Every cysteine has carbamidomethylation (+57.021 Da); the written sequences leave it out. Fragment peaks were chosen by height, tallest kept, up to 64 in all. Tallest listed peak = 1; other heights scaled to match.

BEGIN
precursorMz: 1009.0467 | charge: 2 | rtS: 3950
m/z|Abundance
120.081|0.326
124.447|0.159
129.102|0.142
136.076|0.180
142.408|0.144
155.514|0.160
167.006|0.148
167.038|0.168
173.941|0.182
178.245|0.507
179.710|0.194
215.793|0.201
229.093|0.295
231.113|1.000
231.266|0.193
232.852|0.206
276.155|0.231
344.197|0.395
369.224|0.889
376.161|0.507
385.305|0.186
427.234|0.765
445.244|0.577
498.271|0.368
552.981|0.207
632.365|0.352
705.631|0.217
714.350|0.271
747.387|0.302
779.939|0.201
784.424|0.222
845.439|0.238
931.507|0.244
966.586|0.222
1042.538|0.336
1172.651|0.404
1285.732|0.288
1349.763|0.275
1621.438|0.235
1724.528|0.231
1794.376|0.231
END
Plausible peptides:
1. [+26.0157]-FGLTASELLQALDKLDEK, probability 0.90
Modified residues: an acetaldehyde adduct on the N-terminus
Calculated monoisotopic mass: 2016.0779 Da
Error: +0.5 ppm
Intensity explained: 50%
Backbone bonds with an ion: 9 of 17
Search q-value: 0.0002
From protein: Biosynthetic arginine decarboxylase (speA, A0A246EVF7)
Position in protein: 217-234
Protein's organism: Prevotella intermedia
Neutral mass: 2016.079 Da
Assignments:
231.11 b2
427.23 b4-H2O
445.24 b4
1172.65 y10
344.20 b3
498.27 b5-H2O
632.37 y5
1042.54 y9-NH3
120.08 imm F
747.39 y6
1285.73 y11
714.35 b7-H2O
931.51 y8
845.44 b8
276.16 y2
129.10 y1-H2O

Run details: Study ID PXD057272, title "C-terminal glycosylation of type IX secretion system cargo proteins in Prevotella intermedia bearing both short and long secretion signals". Species sampled: Prevotella intermedia ATCC 25611 = DSM 20706. Experimental condition: strain: ATCC 25611; medium: brain-heart infusion and tryptic soy broth with hemin, vitamin K and cysteine; time: 24 h growth. Proteins were digested with trypsin. The instrument in this experiment was Orbitrap Fusion Lumos.